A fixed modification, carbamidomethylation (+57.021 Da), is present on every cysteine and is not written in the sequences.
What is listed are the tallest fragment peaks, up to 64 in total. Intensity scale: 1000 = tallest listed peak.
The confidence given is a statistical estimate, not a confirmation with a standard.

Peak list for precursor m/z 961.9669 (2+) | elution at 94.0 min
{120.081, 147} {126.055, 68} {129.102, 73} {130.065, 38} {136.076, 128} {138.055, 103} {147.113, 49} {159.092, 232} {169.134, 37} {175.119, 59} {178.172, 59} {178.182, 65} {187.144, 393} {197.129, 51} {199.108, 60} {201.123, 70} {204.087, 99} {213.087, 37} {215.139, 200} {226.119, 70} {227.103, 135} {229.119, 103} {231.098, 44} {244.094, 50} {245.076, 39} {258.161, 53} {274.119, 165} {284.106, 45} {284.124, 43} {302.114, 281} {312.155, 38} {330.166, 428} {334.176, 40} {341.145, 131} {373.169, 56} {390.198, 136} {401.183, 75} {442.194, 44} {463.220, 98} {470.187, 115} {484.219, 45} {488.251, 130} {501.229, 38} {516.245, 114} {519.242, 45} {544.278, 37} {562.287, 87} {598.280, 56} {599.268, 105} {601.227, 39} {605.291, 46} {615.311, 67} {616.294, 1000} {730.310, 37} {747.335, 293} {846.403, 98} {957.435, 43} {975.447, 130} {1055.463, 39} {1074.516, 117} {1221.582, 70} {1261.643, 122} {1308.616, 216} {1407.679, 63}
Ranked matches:
#1 TIDWVSFVEVMPQ(+0.98)NQ(+0.98)K: probable, 85%
#2 TIDWVSFVEVMPQ(+0.98)N(+0.98)QK: unlikely, 10%
Localization is not certain.
Calculated monoisotopic mass: 1921.9132 Da
Cleavages seen: 13 of 15
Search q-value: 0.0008
Taxon: Mus musculus
Precursor neutral mass: 1921.919 Da
Order taken from the database: T1-I2, N14-Q15
Peaks accounted for (top candidate): 120.081 = imm. F, 129.102 = y1-H2O, 147.113 = y1, 159.092 = imm. W, 187.144 = a2, 197.129 = b2-H2O, 199.108 = internal-PQ(+0.98)-CO, 201.123 = internal-ID-CO, 215.139 = b2, 227.103 = internal-PQ(+0.98), 229.119 = internal-ID, 244.094 = internal-Q(+0.98)N, 274.119 = internal-DW-CO, 302.114 = internal-DW, 312.155 = b3-H2O, 330.166 = b3, 334.176 = internal-VSF, 341.145 = internal-PQ(+0.98)N, 373.169 = y3-NH3, 390.198 = y3, 401.183 = internal-DWV, 463.220 = internal-SFVE, 470.187 = internal-PQ(+0.98)NQ(+0.98), 488.251 = a4, 501.229 = y4-H2O, 516.245 = b4, 519.242 = y4, 599.268 = y5-NH3, 615.311 = b5, 616.294 = y5, 730.310 = y6-NH3, 747.335 = y6, 846.403 = y7, 957.435 = y8-H2O, 975.447 = y8, 1074.516 = y9, 1221.582 = y10, 1308.616 = y11, 1407.679 = y12

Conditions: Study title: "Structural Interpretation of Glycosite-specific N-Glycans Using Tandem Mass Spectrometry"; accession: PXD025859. Conditions of this sample: organism: Mus musculus; material: brain; treatment: sialidase. Peptides were produced with trypsin as the protease. Run on Orbitrap Fusion Lumos, fragmented with HCD.